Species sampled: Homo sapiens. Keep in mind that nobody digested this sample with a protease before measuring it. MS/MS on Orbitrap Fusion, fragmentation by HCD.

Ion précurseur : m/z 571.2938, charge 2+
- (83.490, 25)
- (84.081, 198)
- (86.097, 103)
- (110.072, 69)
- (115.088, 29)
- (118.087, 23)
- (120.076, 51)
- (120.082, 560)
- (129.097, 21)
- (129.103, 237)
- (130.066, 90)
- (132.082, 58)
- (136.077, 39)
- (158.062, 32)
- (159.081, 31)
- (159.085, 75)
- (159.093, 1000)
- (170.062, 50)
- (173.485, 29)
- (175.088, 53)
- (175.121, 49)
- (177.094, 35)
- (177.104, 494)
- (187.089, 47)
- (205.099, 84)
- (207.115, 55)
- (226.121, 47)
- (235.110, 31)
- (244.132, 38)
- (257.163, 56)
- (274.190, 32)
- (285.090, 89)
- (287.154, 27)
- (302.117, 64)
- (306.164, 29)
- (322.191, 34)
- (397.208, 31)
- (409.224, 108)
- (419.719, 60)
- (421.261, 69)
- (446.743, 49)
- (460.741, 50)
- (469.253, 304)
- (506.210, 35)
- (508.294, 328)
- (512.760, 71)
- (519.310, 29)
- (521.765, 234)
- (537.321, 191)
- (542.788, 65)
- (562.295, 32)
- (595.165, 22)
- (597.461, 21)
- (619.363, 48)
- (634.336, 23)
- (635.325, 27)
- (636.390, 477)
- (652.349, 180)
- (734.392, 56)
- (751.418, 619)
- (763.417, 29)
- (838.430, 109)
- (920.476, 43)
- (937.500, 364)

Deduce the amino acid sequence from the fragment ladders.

Precursor m/z 571.2938, charge 2+, neutral mass 1140.573 Da.

The y ladder begins at 19.018 (water plus a proton) and is read from the C-terminus:
y1 118.087: +99.069 = V
y2 274.190: +156.103 = R
y3 421.261: +147.071 = F
y4 508.294: +87.033 = S
y5 636.390: +128.096 = K
y6 751.418: +115.028 = D
y7 937.500: +186.082 = W
How far from the last y ion to MH+? 204.08 = a gap that could be F + G

Reading the b ions from the N-terminus, with a proton (1.007) as the start:
b2 205.099: +204.092 = a gap that could be F + G
b4 506.210: +301.111 = a gap that could be D + W

Partial sequence: {204.092}WDKSFRV.

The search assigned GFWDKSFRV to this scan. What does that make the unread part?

GF accounts for the 204.092 gap (calc. 204.090).
Peptide mass: 1140.572 Da (calculated).

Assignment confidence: 99%
Annotated peaks: 84.08 imm. K-NH3; 118.09 y1+; 120.08 imm. F; 159.09 imm. W; 177.10 a2+; 187.09 b2-H2O+; 205.10 b2+; 207.12 internal SF-CO; 235.11 internal SF; 244.13 internal DK; 257.16 y2-NH3+; 274.19 y2+; 302.12 internal WD; 421.26 y3+; 460.74 y7-NH3++; 469.25 y7++; 506.21 b4+; 508.29 y4+; 512.76 b8++; 519.31 internal KSFR; 542.79 y8++; 562.30 p-H2O++; 619.36 y5-NH3+; 636.39 y5+; 734.39 y6-NH3+; 751.42 y6+; 920.48 y7-NH3+; 937.50 y7+